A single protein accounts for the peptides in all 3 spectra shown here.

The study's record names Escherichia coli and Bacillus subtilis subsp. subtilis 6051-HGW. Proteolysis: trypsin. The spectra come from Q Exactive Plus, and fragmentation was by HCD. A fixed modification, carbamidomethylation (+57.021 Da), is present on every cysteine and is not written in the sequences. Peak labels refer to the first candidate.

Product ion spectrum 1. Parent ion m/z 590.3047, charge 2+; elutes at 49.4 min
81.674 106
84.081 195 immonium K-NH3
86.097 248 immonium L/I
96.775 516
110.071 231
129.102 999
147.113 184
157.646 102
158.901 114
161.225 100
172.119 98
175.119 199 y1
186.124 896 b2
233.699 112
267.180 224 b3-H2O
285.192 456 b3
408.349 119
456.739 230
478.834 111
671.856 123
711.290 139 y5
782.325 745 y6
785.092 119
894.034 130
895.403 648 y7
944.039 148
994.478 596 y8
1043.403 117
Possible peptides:
1) GKVIADYEER (very high, 99%)

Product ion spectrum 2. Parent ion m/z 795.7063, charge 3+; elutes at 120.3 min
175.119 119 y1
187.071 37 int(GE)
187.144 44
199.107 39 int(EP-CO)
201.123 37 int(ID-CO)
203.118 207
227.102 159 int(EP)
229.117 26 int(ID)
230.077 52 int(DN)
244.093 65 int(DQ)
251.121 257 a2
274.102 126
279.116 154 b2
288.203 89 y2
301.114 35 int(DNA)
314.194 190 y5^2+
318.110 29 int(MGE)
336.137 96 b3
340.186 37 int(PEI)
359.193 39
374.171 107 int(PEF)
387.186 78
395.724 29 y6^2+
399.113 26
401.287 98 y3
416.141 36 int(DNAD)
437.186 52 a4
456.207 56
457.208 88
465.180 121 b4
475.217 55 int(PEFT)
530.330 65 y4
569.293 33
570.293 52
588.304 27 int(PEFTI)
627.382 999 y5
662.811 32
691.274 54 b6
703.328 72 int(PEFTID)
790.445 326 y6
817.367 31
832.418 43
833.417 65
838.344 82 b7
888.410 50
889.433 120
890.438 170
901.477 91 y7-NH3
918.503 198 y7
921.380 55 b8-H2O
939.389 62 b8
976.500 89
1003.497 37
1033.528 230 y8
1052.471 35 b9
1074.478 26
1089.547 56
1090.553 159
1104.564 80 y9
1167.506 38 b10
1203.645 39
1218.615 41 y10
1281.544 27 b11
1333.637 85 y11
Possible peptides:
1) FMGEPEFTIDNADQYPEILR (very high, 99%)
Looks chimeric with: SADLISIGPMLQGMR [z=2] - b3 274.102, b4 387.186, y7 832.418, y8 889.433, y10 1089.547

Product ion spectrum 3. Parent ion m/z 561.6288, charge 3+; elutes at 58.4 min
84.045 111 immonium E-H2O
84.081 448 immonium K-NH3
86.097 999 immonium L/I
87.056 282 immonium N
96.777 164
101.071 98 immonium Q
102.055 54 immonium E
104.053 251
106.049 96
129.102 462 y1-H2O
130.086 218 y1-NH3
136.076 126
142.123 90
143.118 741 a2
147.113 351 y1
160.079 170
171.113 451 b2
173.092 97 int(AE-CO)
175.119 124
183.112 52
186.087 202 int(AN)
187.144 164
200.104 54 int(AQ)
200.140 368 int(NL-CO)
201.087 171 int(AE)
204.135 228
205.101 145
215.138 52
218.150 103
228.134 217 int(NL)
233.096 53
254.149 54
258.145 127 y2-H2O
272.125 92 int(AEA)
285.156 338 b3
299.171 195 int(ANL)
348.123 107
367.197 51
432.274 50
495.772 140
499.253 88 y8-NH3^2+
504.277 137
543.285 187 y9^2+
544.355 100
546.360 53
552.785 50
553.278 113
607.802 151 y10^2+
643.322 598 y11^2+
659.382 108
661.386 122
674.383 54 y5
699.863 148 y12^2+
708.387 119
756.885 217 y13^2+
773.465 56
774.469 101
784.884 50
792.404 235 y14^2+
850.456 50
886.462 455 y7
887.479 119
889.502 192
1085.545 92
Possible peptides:
1) VANLAEAQPDREIEK (very high, 99%)

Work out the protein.
Glycine--tRNA ligase beta subunit (glyS, P67031, Escherichia coli).

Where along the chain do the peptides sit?
VANLAEAQPDREIEK (58-72), FMGEPEFTIDNADQYPEILR (191-210), GKVIADYEER (213-222).

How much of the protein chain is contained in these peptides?
In residues: 45 of 689, or 7%.